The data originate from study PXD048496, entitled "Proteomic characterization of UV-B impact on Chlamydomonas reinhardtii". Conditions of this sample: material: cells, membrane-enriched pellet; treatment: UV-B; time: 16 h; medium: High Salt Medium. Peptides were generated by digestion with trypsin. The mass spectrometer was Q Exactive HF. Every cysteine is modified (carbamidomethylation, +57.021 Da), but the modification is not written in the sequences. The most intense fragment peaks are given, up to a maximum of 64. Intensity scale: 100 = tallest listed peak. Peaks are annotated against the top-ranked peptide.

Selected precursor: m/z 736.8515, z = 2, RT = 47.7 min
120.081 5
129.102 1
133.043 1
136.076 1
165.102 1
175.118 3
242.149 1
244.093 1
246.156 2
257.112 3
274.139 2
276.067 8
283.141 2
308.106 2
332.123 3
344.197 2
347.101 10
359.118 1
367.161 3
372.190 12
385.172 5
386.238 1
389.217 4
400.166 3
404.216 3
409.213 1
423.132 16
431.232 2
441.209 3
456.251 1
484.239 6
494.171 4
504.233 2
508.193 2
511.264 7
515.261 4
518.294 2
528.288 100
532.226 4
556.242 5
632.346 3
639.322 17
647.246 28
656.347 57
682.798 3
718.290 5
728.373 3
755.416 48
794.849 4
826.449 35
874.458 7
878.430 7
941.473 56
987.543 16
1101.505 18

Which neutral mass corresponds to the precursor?
1471.688 Da; that is (m/z − 1.00728) times 2.

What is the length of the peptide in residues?
Residues: 13.

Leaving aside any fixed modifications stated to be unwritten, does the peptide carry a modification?
Yes, cyclisation to pyroglutamate on the N-terminus.

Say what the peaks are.
175.12 → y1 +R
246.16 → y2 +A
431.23 → y4 +GQ
528.29 → y5 +P
656.35 → y6 +Q
755.42 → y7 +V
826.45 → y8 +A
941.47 → y9 +D
1101.51 → y10 +C
372.19 → b3 +(-17.03)-QLF
532.23 → b4 +C
647.25 → b5 +D
718.29 → b6 +A
511.26 → y5-NH3
639.32 → y6-NH3
344.20 → a3
283.14 → int QPG
308.11 → int FC
347.10 → int CDA
423.13 → int FCD
494.17 → int FCDA
120.08 → immonium F
133.04 → immonium C(cam)

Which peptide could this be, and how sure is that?
- (-17.03)-QLFCDAVQPGQAR [firm]

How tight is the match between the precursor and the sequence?
The theoretical value, m/z 736.8512, yields a relative error of +0.4 ppm.

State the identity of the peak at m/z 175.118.
m/z 175.118 is labelled y1, which refers to the last residue (R), charge 1+.